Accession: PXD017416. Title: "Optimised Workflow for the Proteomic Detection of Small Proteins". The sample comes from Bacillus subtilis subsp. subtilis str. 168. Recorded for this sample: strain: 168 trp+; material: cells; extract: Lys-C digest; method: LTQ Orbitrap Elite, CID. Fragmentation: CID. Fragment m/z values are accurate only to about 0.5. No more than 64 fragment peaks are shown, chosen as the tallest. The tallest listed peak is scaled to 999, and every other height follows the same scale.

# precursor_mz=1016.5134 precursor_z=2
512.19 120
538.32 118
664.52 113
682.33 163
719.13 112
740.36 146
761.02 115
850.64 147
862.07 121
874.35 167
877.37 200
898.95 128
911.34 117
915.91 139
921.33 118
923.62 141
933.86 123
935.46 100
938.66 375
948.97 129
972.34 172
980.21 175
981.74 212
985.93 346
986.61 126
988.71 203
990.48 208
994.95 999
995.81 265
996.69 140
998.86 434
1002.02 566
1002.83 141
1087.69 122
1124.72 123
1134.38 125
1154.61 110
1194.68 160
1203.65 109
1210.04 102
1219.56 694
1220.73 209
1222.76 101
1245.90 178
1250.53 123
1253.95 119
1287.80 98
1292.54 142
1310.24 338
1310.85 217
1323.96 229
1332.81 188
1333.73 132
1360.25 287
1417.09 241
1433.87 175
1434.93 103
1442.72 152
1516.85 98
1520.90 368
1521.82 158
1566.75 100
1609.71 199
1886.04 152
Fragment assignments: 538.32 = y4; 740.36 = y6 +SD; 877.37 = y7 +H; 1219.56 = y10 +NVE; 1332.81 = y11 +I; 1433.87 = y12 +T; 1520.90 = y13 +S; 761.02 = y13++; 874.35 = y15++ +IL; 938.66 = y16++ +E; 512.19 = b4; 1609.71 = b14; 1886.04 = b16 +LY; 682.33 = b6-H2O; 1220.73 = y10 iso1; 1333.73 = y11 iso1; 1434.93 = y12 iso1; 1521.82 = y13 iso1
Call: [Carbamyl]-IEILSTINVEHSDDLYK, 80%; else anything else, 20%